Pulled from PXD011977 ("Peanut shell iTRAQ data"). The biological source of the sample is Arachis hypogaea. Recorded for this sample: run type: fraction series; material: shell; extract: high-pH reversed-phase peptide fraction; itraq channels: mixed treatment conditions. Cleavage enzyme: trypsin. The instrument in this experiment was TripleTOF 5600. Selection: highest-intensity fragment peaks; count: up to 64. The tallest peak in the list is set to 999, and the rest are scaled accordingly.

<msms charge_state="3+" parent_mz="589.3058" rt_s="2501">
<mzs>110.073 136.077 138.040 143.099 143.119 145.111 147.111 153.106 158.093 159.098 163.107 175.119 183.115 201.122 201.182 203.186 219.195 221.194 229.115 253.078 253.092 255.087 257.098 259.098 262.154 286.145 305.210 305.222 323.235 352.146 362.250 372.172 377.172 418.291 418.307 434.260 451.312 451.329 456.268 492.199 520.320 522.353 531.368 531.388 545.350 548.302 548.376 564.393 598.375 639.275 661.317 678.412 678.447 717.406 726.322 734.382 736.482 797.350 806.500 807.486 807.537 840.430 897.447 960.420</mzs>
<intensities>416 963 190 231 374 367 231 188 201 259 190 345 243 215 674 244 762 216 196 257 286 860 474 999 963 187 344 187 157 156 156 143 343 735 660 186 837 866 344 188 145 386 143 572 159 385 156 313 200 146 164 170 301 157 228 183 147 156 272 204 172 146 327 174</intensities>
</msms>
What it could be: {"[+304.2054]-LIFQYASFN[+0.9840]N[+0.9840]SR": "99%"}
Theoretical neutral mass: 1764.8990 Da
Precursor error: -1.9 ppm
Measured neutral mass: 1764.896 Da
Residues the ladder does not order: A6-S7
What each peak is: 136.077 -> immonium Y, 262.154 -> y2, 418.291 -> b1, 531.388 -> b2, 175.119 -> y1, 305.210 -> cleaved tag, 377.172 -> y3, 678.447 -> b3, 806.500 -> b4, 158.093 -> y1-NH3, 492.199 -> y4, 960.420 -> y8, 797.350 -> y7, 639.275 -> y5